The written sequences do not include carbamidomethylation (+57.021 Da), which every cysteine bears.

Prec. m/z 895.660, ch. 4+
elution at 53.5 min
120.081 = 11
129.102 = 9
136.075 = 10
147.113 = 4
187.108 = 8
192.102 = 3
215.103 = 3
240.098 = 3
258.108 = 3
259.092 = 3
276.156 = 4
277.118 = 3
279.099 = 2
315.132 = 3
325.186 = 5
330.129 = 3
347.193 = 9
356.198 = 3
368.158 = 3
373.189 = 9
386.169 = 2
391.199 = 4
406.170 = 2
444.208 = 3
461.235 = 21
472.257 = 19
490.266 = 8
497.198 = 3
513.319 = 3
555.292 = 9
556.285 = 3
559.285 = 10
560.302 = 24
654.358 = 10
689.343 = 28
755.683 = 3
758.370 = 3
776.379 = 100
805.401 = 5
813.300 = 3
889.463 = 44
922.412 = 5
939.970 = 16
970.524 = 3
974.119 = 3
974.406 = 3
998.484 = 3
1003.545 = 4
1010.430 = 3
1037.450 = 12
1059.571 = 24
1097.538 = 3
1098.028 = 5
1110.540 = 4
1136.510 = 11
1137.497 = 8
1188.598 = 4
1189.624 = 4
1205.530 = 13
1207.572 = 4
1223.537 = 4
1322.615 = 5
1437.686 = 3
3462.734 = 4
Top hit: YTEEGKDVDVSVYDFEEEQQEGLLSEVNAEK with an M+1 precursor
Conf.: highly likely
Modifications: none | Formula: C154H232N36O62 | Monoisotopic mass: 3577.6108 Da | Precursor neutral mass: 3578.611 Da (M+1 peak) | Residues the ladder does not order: Y1-V8, Y13-Q20, G22-L23
Ions assigned: {"776.379": "y7", "889.463": "y8", "689.343": "y6", "560.302": "y5", "1059.571": "y10", "461.235": "y4", "1205.530": "b11-H2O", "1037.450": "b9", "120.081": "imm. F", "1136.510": "b10", "136.075": "imm. Y", "347.193": "y3", "129.102": "y1-H2O", "187.108": "int VS", "922.412": "b8", "1322.615": "b12", "1223.537": "b11", "1188.598": "y11", "276.156": "y2", "147.113": "y1", "758.370": "y7-H2O", "240.098": "int EQ-H2O", "259.092": "int EE", "444.208": "y4-NH3", "330.129": "int DVD", "315.132": "int QEG", "368.158": "int EQQ-H2O", "258.108": "int EQ", "277.118": "int FE", "215.103": "int DV", "386.169": "int EQQ", "279.099": "int YD"}

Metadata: The sample under study is from Homo sapiens. Cleavage enzyme: trypsin. Frag. method: HCD.